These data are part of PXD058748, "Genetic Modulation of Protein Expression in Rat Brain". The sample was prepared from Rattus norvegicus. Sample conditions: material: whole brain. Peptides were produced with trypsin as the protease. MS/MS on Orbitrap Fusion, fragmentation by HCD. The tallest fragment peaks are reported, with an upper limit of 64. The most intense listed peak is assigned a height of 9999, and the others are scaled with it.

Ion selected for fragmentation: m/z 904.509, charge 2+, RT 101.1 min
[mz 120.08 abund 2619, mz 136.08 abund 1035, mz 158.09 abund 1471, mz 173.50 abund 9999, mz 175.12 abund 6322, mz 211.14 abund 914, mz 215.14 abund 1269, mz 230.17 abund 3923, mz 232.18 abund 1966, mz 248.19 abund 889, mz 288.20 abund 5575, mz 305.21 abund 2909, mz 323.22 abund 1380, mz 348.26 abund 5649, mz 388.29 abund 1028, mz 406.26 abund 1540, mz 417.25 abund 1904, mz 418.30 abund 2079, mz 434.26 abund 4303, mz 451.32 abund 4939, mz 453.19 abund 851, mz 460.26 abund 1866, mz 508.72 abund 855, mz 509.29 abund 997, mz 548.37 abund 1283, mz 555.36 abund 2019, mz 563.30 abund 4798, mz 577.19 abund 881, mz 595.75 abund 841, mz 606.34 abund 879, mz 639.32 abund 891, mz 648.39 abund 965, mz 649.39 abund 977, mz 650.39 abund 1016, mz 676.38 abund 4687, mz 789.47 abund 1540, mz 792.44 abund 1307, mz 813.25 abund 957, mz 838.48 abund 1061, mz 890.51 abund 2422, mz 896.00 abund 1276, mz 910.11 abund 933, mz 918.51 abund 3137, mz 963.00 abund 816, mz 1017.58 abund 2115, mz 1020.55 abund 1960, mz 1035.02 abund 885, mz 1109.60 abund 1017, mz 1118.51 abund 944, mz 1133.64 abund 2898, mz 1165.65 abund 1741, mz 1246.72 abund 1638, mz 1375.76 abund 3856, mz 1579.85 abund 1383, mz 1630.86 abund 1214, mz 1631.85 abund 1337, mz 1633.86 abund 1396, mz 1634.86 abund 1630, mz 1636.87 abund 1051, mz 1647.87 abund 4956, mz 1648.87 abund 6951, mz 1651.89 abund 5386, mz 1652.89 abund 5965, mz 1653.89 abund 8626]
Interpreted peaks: 175.12 = y1 +R, 288.20 = y2 +L, 417.25 = y3 +E, 890.51 = y7, 434.26 = b1 +[+304.2071]-E, 563.30 = b2 +E, 676.38 = b3 +I, 789.47 = b4 +I, 918.51 = b5 +E, 1017.58 = b6 +V, 158.09 = y1-NH3, 406.26 = a1, 648.39 = a3, 896.00 = precursor-NH3^2+, 120.08 = imm F, 305.21 = tag ion
First choice: [+304.2071]-EEIIEVFVQELR [99%]
Molecular formula: C76[13C]7H135N17[15N]2O25
Cleavages seen: 9 of 11
Precursor neutral mass: 1807.003 Da
Order not fixed by the main ion series: F7-Q9